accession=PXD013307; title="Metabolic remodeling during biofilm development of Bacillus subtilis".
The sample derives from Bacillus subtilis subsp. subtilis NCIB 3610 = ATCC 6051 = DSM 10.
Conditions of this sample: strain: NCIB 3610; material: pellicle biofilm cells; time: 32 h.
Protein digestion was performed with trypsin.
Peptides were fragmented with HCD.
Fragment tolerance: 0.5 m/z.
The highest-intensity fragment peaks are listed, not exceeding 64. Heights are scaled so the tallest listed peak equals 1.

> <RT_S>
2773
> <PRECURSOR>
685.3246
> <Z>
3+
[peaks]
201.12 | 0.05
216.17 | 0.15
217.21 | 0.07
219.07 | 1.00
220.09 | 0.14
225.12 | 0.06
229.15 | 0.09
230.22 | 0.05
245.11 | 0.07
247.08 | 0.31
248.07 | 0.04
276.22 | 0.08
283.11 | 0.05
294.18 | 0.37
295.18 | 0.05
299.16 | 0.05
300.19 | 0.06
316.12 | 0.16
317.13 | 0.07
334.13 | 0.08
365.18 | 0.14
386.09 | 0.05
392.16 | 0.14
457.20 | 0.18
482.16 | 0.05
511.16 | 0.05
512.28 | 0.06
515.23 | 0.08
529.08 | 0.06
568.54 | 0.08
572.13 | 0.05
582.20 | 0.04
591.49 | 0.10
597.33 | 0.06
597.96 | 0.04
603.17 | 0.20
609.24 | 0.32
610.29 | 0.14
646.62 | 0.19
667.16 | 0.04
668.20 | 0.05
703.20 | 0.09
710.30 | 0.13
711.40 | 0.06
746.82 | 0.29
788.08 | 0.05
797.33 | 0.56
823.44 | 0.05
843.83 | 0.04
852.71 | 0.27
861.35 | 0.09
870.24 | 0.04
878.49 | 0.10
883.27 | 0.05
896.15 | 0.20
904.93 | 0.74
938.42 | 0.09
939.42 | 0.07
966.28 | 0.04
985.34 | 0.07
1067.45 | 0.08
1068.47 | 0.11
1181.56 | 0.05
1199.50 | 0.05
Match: DMSQTSLSHEDITPFAFK [0.50] or DMSQTSISHEDITPFAFK [0.50]
Precursor neutral mass: 2052.952 Da
Ion assignments (first sequence):
  219.07 a2
  247.08 b2
  294.18 y2
  316.12 b3-H2O
  334.13 b3
  365.18 y3
  512.28 y4
  603.17 y10++ or y16+++
  609.24 y5
  610.29 y5 isotope
  646.62 y11++
  703.20 y12++
  710.30 y6
  711.40 y6 isotope
  746.82 y13++
  797.33 y14++
  823.44 y7
  861.35 y15++
  904.93 y16++
  938.42 y8
  1067.45 y9